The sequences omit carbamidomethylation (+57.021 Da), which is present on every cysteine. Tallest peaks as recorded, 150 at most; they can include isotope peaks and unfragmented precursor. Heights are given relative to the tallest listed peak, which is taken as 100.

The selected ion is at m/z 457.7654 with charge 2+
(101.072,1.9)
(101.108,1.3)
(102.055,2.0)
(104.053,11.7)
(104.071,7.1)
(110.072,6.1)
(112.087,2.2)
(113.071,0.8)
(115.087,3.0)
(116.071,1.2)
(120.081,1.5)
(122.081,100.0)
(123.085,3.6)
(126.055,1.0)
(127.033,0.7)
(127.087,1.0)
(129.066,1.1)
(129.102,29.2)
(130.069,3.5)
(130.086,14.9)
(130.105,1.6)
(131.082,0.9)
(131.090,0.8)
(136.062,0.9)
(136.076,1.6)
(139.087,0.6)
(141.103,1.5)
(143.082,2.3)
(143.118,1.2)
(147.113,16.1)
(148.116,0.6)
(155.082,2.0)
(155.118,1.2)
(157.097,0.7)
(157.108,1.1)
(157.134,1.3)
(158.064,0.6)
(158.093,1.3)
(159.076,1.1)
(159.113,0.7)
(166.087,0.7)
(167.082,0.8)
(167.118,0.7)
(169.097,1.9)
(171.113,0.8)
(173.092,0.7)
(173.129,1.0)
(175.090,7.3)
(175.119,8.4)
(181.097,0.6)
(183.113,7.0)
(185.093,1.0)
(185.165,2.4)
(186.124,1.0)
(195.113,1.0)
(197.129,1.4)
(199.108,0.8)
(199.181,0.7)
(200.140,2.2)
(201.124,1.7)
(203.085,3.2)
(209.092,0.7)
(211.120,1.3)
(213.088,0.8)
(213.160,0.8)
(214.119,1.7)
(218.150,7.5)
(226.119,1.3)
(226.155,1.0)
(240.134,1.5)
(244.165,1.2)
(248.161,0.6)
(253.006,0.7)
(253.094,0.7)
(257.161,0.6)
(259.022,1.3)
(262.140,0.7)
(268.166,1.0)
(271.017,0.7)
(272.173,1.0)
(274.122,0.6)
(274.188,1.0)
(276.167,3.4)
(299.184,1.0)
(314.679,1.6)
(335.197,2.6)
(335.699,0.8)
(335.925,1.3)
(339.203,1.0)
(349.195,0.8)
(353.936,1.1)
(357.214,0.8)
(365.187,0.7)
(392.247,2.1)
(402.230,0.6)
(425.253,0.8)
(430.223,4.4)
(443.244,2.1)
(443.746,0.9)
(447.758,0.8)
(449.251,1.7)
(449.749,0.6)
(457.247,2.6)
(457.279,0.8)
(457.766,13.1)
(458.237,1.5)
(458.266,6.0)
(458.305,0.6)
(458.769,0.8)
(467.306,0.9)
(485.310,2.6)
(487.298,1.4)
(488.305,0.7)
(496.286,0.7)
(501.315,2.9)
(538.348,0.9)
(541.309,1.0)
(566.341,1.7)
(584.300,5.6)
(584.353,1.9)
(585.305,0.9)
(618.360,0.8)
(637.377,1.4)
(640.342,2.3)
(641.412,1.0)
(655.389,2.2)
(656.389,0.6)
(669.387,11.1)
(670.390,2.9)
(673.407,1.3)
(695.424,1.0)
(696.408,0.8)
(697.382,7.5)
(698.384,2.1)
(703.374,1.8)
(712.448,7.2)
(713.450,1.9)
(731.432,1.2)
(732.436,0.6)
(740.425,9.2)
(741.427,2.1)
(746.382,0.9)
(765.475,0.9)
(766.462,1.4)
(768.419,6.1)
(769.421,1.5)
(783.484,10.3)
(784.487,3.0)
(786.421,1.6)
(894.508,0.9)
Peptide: MAARPGIAK
Confidence in the match: almost certain, 99%
Modifications: none
Molecular formula: C39H71N13O10S
Calculated mass: 913.5168 Da
Mass error: -0.6 ppm
Explained intensity: 45%
Backbone bonds with an ion: 7 of 8
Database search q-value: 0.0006
Stretches of unproven order: P5-G6
Identified fragments: 147.113 [y1 +K], 218.150 [y2 +A], 485.310 [y5 +PGI], 641.412 [y6 +R], 712.448 [y7 +A], 783.484 [y8 +A], 392.247 [y8++], 203.085 [b2 +MA], 274.122 [b3 +A], 430.223 [b4 +R], 584.300 [b6 +PG], 697.382 [b7 +I], 349.195 [b7++], 768.419 [b8 +A], 129.102 [y1-H2O], 130.086 [y1-NH3], 200.140 [y2-H2O], 201.124 [y2-NH3], 695.424 [y7-NH3], 766.462 [y8-NH3], 175.090 [a2], 402.230 [a4], 669.387 [a7], 740.425 [a8], 449.251 [parent-NH3++], 457.766 [parent++], 268.166 [int. PGI], 299.184 [int. AAR], 339.203 [int. PGIA], 101.108 [imm. K], 104.053 [imm. M], 112.087 [imm. R-NH3], 130.105 [y1-H2O iso1], 131.090 [y1-NH3 iso1], 148.116 [y1 iso1], 449.749 [parent-NH3++ iso1], 458.266 [parent++ iso1], 458.769 [parent++ iso2], 585.305 [b6 iso1], 670.390 [a7 iso1], 698.384 [b7 iso1], 713.450 [y7 iso1], 741.427 [a8 iso1], 769.421 [b8 iso1], 784.487 [y8 iso1]

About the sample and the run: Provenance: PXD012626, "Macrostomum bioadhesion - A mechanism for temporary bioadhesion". Derived from Macrostomum lignano. Experimental condition: strain: DV1. The protein sample was treated with trypsin for digestion. MS/MS on Q Exactive, fragmentation by HCD.